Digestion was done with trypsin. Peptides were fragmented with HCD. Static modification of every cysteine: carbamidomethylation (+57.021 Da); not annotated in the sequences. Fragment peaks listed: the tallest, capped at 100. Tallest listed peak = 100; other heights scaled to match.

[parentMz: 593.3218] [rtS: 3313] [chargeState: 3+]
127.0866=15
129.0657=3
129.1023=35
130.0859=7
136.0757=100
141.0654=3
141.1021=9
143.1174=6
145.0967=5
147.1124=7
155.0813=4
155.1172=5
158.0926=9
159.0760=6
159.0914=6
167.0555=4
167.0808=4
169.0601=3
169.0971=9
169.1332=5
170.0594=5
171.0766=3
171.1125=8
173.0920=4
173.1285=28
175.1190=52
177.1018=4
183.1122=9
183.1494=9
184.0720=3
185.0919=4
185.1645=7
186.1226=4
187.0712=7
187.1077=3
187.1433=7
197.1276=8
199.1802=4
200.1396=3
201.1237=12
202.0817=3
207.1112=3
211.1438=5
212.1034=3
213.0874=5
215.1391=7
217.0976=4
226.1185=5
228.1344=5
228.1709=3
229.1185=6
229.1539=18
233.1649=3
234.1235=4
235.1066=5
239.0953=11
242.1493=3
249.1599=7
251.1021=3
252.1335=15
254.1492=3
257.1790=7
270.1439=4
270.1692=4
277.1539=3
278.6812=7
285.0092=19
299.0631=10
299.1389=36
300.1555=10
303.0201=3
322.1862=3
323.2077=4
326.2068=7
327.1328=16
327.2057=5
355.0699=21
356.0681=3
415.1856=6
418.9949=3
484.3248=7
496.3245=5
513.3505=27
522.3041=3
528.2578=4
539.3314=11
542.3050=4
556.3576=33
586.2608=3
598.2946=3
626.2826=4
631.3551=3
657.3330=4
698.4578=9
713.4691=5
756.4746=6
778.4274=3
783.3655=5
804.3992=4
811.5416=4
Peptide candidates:
  YYIGEIDPATVPLK[+43.0058]R (25%)
Neutral mass: 1776.944 Da
Peak labels:
imm(Y) 136.0757
y1-NH3 158.0926
y1 175.1190
internal PAT-H2O 252.1335
internal PAT 270.1439
y4-NH3(2+) 270.1692
y4(2+) 278.6812
a2 299.1389
internal IGE 300.1555
b2 327.1328
internal GEID 415.1856
y4-NH3 539.3314
y4 556.3576
b5 626.2826
y6 756.4746